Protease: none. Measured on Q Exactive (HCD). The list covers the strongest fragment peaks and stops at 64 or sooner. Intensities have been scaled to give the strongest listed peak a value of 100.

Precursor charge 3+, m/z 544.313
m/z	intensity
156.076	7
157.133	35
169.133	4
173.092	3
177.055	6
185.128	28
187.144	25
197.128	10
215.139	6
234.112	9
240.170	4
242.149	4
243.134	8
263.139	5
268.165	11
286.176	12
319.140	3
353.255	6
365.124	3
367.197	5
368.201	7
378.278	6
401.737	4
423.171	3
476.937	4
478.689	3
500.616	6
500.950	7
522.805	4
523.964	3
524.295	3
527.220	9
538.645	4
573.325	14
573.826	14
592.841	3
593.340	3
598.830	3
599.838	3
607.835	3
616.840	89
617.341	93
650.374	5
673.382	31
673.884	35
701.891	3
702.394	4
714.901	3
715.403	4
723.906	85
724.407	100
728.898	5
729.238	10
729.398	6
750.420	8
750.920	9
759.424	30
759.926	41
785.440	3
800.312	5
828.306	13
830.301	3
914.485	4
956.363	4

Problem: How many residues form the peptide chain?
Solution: It contains 15 residues.

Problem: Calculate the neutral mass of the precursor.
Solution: 1629.917 Da, from (m/z − 1.00728) × 3.

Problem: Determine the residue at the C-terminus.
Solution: Phenylalanine, i.e. F.

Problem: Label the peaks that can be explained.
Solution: 263.139 -> y2 +PF | 401.737 -> y7++ | 522.805 -> y9++ +LE | 573.325 -> y10++ +T | 616.840 -> y11++ +S | 673.382 -> y12++ +I | 723.906 -> y13++ +T | 759.424 -> y14++ +A | 185.128 -> b2 +LA | 286.176 -> b3 +T | 785.440 -> y7-NH3 | 914.485 -> y8-NH3 | 607.835 -> y11-H2O++ | 714.901 -> y13-H2O++ | 750.420 -> y14-H2O++ | 268.165 -> b3-H2O | 157.133 -> a2 | 173.092 -> int. AT | 187.144 -> int. TI-CO | 197.128 -> int. TI-H2O | 215.139 -> int. TI | 243.134 -> int. LE | 573.826 -> y10++ isotope | 617.341 -> y11++ isotope | 673.884 -> y12++ isotope | 715.403 -> y13-H2O++ isotope | 724.407 -> y13++ isotope | 750.920 -> y14-H2O++ isotope | 759.926 -> y14++ isotope

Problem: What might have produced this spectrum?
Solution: LATISTLEAVRGRPF (confidence 0.99)

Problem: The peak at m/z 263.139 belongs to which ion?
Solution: The signal at m/z 263.139 corresponds to y2, namely the last 2 residues (PF), charge 1+.

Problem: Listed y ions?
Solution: y2, y7, y9, y10, y11, y12, y13 and y14.